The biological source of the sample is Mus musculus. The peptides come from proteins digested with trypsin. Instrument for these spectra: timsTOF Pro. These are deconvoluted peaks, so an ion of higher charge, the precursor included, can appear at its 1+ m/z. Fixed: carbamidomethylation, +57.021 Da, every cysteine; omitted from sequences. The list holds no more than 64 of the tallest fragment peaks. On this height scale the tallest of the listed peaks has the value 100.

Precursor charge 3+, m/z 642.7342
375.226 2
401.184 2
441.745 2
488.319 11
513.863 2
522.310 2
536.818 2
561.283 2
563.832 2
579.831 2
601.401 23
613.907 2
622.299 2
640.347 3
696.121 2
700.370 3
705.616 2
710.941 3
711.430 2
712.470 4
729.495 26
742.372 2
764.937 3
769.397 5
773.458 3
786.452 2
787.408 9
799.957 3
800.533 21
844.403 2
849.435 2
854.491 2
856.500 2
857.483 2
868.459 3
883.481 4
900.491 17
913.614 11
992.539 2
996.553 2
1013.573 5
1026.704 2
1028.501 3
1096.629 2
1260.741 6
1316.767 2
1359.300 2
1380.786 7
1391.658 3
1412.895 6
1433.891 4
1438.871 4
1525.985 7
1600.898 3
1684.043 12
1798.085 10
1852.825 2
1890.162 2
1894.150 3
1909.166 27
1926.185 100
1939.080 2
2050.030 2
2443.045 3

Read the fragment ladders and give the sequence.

At charge 3+, a precursor m/z of 642.7342 gives a neutral mass of 1925.181 Da.

In the y series, reading runs from the C-terminus and begins at water plus a proton (19.018):
y? 488.319: +469.301 = an unresolved gap
y? 601.401: +113.082 = L/I
y? 729.495: +128.094 = K
y? 800.533: +71.038 = A
y? 913.614: +113.081 = L/I
y? 1026.704: +113.090 = L/I
y? 1412.895: +386.191 = an unresolved gap
y? 1525.985: +113.090 = L/I
y? 1684.043: +158.058 = maybe A + S, or G + T; order not shown
y? 1798.085: +114.042 = N
From the last y ion up to MH+: 128.10 = K

b ladder, read from the N-terminal end, beginning with a proton (1.007):
b? 700.370: +699.363 = an unresolved gap
b? 787.408: +87.038 = S
b? 900.491: +113.083 = L/I
b? 1013.573: +113.082 = L/I
b? 1438.871: +425.298 = an unresolved gap
From the final b ion to the full peptide (MH+, water subtracted): 469.31 = an unresolved gap

Between the cleavages of b 700.370 and y 1412.895, by the precursor mass: 186.07 = W

Combined: KN(158.058 Da)LWSLLLAKL(469.301 Da). These steps give only the mass of each gap. L = Leu or Ile.

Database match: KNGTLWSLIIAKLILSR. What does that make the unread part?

GT accounts for the 158.058 gap (calc. 158.069).
ILSR accounts for the 469.301 gap (calc. 469.301).
The whole peptide comes to 1925.183 Da, against 1925.181 measured.

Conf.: 0.99
Assigned peaks: [(441.745, "b8-H2O^2+"), (488.319, "y4"), (563.832, "b10^2+"), (601.401, "y5"), (613.907, "y11^2+"), (700.370, "b6"), (710.941, "b13-H2O^2+"), (711.430, "b13-NH3^2+"), (712.470, "y6-NH3"), (729.495, "y6"), (769.397, "b7-H2O"), (787.408, "b7"), (800.533, "y7"), (900.491, "b8"), (913.614, "y8"), (996.553, "b9-NH3"), (1013.573, "b9"), (1026.704, "y9"), (1412.895, "y12"), (1438.871, "b13"), (1525.985, "y13"), (1684.043, "y15"), (1798.085, "y16"), (1926.185, "parent")]